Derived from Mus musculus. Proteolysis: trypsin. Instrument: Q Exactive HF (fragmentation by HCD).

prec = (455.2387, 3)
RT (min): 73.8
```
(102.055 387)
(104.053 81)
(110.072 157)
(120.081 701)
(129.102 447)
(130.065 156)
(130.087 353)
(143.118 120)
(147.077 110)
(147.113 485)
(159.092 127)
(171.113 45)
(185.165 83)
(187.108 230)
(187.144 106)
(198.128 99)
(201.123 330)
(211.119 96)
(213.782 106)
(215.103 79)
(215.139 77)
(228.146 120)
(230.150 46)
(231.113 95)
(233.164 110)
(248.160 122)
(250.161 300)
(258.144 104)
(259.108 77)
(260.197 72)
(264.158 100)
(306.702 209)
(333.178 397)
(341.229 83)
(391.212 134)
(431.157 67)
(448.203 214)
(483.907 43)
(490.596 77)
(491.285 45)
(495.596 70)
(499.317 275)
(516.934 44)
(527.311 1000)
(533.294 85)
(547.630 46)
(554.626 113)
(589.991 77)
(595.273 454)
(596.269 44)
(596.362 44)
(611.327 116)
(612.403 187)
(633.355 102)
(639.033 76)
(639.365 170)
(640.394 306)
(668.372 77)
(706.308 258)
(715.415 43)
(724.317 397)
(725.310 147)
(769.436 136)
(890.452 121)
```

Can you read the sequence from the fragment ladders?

Precursor neutral mass is 1362.694 Da (m/z 455.2387, charge state 3+).

Reading from the C-terminal end, the y series starts at water plus a proton (19.018):
y1 147.113: +128.095 = K
y? 333.178: +186.065 = a gap that fits W, or A + D, or E + G (order open)
y? 448.203: +115.025 = D
y? 595.273: +147.070 = F
y? 724.317: +129.044 = E
End of the y ladder to MH+: 639.38 = an unread stretch

b ladder from the N-terminus, baseline proton = 1.007:
b2 228.146: +227.139 = a gap that fits A + R, or L/I + N, or Q + V (order open)
b3 341.229: +113.083 = L/I
b4 527.311: +186.082 = W
b5 640.394: +113.083 = L/I
b6 769.436: +129.042 = E

These steps get as far as [gap 227.139]LWLEFD[gap 186.065]K, leaving the gaps open. I and L are not distinguished.

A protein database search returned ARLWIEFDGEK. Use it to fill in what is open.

The gap of 227.139 is AR, calculated 227.138.
The gap of 186.065 is GE, calculated 186.064.
Peptide mass: 1362.693 Da (calculated).

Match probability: 99%
Annotated peaks:
ion	m/z
immonium E	102.055
immonium F	120.081
y1-H2O	129.102
y1-NH3	130.087
y1	147.113
immonium W	159.092
b2-NH3	211.119
b2	228.146
y2-H2O	258.144
b4^2+	264.158
y3	333.178
b3	341.229
y4	448.203
a4	499.317
b4	527.311
y5	595.273
a5	612.403
b5	640.394
y6-H2O	706.308
y6	724.317
b6	769.436